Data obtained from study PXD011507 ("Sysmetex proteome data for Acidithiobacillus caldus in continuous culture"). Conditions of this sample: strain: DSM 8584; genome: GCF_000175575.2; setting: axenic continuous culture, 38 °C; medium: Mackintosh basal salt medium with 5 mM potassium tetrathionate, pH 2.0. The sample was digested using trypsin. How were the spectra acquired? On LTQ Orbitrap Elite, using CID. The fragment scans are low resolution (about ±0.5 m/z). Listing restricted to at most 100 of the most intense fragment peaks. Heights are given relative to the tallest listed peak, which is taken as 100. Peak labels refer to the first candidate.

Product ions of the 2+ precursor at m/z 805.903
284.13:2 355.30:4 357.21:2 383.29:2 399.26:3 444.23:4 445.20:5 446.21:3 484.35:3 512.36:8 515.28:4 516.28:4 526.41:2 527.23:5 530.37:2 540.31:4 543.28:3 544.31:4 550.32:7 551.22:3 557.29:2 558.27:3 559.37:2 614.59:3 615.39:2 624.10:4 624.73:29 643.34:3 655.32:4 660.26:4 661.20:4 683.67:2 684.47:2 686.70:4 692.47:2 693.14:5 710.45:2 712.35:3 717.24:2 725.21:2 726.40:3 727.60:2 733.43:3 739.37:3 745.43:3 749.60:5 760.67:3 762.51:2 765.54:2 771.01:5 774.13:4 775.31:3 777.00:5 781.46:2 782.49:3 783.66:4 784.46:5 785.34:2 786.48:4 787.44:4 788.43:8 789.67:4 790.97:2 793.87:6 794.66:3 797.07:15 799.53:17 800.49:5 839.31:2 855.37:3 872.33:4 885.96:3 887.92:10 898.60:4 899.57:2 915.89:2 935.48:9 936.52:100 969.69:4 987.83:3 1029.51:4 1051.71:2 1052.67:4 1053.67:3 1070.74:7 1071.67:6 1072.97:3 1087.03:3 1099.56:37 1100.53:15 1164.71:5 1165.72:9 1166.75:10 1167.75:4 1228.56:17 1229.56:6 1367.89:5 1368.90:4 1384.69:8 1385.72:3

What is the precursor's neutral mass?
1609.791 Da, found by subtracting 1.00728 from the m/z and multiplying the difference by 2.

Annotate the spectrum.
y4: 540.31
y5: 655.32
y6: 726.40
y7: 855.37
y9: 1099.56
y10: 1228.56
y12: 1384.69
b4: 383.29
b5: 512.36
a4: 355.30
a5: 484.35
parent-18(2+): 797.07
y9 M+1: 1100.53
y10 M+1: 1229.56
y12 M+1: 1385.72

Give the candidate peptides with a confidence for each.
IIGVEPFEADAMYR
Probability correct: 99%

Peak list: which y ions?
y4, y5, y6, y7, y9, y10 and y12.

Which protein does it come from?
L-threonine dehydratase (ilvA, A0A1E7YP84), residues 198 to 211.